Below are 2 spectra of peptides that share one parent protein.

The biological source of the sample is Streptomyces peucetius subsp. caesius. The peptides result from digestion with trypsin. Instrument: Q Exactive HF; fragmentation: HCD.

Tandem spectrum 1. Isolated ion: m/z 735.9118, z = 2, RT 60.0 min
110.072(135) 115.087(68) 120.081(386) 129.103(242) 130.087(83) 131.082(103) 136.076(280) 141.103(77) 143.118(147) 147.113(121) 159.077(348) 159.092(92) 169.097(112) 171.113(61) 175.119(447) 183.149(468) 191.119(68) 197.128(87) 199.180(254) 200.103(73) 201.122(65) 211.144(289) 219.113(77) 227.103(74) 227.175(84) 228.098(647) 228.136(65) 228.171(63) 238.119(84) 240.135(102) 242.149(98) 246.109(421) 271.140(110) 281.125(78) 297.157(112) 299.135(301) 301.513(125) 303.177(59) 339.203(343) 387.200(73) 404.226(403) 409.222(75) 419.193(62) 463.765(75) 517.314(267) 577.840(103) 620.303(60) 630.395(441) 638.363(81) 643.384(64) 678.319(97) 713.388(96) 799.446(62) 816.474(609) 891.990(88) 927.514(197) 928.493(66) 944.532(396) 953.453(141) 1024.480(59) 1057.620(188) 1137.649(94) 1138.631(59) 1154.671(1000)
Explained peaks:
- 175.12: y1
- 303.18: y2
- 404.23: y3
- 517.31: y4
- 630.40: y5
- 816.47: y6
- 944.53: y7
- 1057.62: y8
- 1154.67: y9
- 577.84: y9^2
- 159.08: b2
- 246.11: b3
- 387.20: y3-NH3
- 799.45: y6-NH3
- 927.51: y7-NH3
- 463.77: y7-H2O^2
- 1137.65: y9-NH3
- 228.10: b3-H2O
- 299.14: b4-H2O
- 131.08: a2
- 141.10: int(AP-CO)
- 169.10: int(AP)
- 183.15: int(PL-CO)
- 199.18: int(LI-CO)
- 211.14: int(PL)
- 227.18: int(LI)
- 242.15: int(LQ)
- 339.20: int(PLQ)
- 638.36: int(PLQWL)
- 159.09: Imm-W
Suggested sequence: TGSAPLQWLITQR
Posterior probability: 0.99
Alternatives: none found

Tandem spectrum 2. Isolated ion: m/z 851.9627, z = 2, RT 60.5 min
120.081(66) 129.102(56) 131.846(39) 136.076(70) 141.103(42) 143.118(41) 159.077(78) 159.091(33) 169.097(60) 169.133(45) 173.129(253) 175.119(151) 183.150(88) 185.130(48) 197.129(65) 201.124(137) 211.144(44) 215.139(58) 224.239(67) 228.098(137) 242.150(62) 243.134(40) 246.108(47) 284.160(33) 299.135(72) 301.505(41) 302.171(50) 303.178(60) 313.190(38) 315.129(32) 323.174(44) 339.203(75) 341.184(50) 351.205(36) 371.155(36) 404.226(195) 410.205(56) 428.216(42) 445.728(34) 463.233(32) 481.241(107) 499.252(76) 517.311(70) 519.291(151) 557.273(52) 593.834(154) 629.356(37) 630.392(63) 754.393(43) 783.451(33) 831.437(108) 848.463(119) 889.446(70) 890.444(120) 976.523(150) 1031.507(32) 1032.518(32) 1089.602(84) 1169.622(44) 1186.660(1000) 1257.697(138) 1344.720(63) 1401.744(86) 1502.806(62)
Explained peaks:
- 175.12: y1
- 303.18: y2
- 404.23: y3
- 517.31: y4
- 630.39: y5
- 848.46: y6
- 976.52: y7
- 1089.60: y8
- 1186.66: y9
- 593.83: y9^2
- 1257.70: y10
- 629.36: y10^2
- 1344.72: y11
- 1401.74: y12
- 1502.81: y13
- 201.12: b2
- 302.17: b3
- 831.44: y6-NH3
- 1169.62: y9-NH3
- 284.16: b3-H2O
- 341.18: b4-H2O
- 428.22: b5-H2O
- 499.25: b6-H2O
- 173.13: a2
- 141.10: int(AP-CO)
- 159.08: int(TG)
- 169.10: int(AP)
- 183.15: int(PL-CO)
- 197.13: int(LT-H2O)
- 211.14: int(PL)
- 215.14: int(LT)
- 228.10: int(TGS-H2O)
- 242.15: int(LQ)
- 246.11: int(TGS)
- 339.20: int(PLQ)
- 557.27: int(PLQW[Dioxidation])
- 159.09: Imm-W
Suggested sequence: SLTGSAPLQW[Dioxidation]LITQR
Posterior probability: 0.90
Alternatives: none found

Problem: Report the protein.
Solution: Helix-turn-helix domain-containing protein (OGH68_12710, A0ABY6I5Z3).

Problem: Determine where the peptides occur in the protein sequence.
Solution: SLTGSAPLQWLITQR (269-283), TGSAPLQWLITQR (271-283).

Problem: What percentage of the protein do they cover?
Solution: Out of 400 residues, 15; that is 4%.